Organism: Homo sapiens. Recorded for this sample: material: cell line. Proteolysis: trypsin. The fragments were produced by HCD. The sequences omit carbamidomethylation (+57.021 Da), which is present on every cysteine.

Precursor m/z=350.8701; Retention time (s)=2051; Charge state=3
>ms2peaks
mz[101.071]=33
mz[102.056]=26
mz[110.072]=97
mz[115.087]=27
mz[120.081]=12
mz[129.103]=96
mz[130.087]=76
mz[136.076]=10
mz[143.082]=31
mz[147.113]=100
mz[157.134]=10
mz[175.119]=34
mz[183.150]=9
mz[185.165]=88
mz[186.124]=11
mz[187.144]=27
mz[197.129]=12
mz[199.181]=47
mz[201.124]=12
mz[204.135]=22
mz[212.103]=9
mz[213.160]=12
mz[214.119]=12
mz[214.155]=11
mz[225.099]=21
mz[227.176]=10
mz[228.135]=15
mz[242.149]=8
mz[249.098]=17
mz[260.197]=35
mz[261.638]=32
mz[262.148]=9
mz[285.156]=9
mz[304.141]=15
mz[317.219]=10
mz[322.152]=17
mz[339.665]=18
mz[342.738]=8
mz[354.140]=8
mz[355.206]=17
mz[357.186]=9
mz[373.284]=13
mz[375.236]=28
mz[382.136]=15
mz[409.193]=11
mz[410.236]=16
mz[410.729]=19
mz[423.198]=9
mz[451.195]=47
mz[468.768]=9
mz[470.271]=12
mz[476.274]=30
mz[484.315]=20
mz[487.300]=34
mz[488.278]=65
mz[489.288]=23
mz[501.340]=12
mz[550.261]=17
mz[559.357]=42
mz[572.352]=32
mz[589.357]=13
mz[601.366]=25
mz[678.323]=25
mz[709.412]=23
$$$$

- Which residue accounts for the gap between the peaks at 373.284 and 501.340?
  For a gap of 128.056, the match is glutamine (Q), with residue mass 128.059.

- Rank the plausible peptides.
  PSHEVQIIK
Estimated confidence: high
Other candidates: none

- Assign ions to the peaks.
  147.113: y1
260.197: y2
373.284: y3
187.144: y3^2+
501.340: y4
322.152: b3
451.195: b4
550.261: b5
678.323: b6
339.665: b6^2+
129.103: y1-H2O
130.087: y1-NH3
484.315: y4-NH3
304.141: b3-H2O
423.198: a4
354.140: int. SHE
101.071: imm. Q
102.056: imm. E
110.072: imm. H